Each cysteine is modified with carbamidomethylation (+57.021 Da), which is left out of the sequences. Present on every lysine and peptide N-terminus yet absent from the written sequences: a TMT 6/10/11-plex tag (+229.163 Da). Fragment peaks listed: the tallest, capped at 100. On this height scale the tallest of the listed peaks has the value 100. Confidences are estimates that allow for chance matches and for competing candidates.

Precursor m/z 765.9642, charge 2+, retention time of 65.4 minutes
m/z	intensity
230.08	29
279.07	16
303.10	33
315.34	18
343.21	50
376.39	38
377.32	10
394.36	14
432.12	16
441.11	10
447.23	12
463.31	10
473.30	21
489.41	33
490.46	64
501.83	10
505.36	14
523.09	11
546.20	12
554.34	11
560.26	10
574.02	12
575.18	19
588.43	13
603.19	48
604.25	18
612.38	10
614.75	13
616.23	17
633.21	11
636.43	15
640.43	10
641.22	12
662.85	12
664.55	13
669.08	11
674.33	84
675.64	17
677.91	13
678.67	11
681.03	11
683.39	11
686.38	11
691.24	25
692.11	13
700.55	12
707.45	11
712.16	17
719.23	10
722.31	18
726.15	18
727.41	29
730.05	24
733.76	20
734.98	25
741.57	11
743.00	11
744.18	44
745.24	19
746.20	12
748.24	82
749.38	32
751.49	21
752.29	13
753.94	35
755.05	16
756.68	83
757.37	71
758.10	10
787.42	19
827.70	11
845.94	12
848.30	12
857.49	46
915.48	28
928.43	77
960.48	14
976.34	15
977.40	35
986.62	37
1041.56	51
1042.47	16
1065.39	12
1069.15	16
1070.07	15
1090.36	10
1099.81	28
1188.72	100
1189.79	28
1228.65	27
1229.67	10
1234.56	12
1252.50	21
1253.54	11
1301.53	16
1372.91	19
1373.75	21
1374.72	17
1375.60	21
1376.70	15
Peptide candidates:
  LFLALQALEGAR [0.99]
Mods: only the fixed ones; Formula: C68[13C]4H120N17[15N]O18; Bond coverage: 9 of 11; From protein: Pleckstrin homology domain-containing family H member 3 (PLEKHH3, Q7Z736); Location: 270-281; Species: Homo sapiens; Neutral mass: 1529.914 Da
Identified fragments:
303.10	y3
432.12	y4
616.23	y6
744.18	y7
857.49	y8
928.43	y9
1041.56	y10
1188.72	y11
343.21	b1
490.46	b2
603.19	b3
674.33	b4
787.42	b5
915.48	b6
986.62	b7
1099.81	b8
1228.65	b9
315.34	a1
756.68	prec-H2O^2+
604.25	b3 M+1
745.24	y7 M+1
1042.47	y10 M+1
1189.79	y11 M+1
1229.67	b9 M+1

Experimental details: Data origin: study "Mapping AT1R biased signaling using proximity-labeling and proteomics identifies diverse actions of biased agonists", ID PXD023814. The origin of the sample is Homo sapiens. Experimental condition: material: cells (streptavidin-enriched proximity-labeled proteins); genotype: doxycycline-inducible AT1R-APEX overexpression; extract: biotin-streptavidin enrichment; method: TMT multiplexed labeling, Orbitrap. The digesting enzyme was trypsin. The experiment used CID for fragmentation. Fragment tolerance: 0.5 m/z.